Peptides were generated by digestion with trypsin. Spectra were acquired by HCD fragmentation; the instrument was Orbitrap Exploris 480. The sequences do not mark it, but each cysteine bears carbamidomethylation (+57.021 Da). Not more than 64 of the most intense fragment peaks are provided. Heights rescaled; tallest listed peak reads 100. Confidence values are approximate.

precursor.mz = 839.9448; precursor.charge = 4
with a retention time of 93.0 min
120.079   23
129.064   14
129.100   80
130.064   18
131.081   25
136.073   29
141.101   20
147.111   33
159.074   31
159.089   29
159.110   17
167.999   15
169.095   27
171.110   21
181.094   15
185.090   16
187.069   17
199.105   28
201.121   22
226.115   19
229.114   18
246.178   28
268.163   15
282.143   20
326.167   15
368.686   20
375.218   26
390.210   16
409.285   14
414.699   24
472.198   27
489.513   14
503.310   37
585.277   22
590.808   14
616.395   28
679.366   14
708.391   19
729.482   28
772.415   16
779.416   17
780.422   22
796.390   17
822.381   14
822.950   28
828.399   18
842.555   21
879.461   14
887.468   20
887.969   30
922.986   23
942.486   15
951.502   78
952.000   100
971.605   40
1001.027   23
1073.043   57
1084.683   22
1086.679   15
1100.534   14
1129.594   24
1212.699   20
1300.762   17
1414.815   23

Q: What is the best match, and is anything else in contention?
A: ASPTTGDIKDILGSVGAETEDSQIELLLKEVK
P(correct): 0.99
Alternative assignments: nothing close

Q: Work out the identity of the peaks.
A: y1-H2O+ 129.100; a2+ 131.081; y1+ 147.111; b2+ 159.074; y2+ 246.178; y3+ 375.218; internal PTTGD 472.198; y4+ 503.310; internal PTTGDI 585.277; y5+ 616.395; y6+ 729.482; y13++ 772.415; y14++ 822.950; y7+ 842.555; y15++ 887.468; y15++ isotope 887.969; y16++ 922.986; y17-H2O++ 942.486; y17++ 951.502; y17++ isotope 952.000; y8+ 971.605; y18++ 1001.027; y20++ 1073.043; y9+ 1084.683; y21++ 1129.594

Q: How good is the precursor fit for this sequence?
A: From the calculated m/z, 839.9475, an error of -3.2 ppm follows.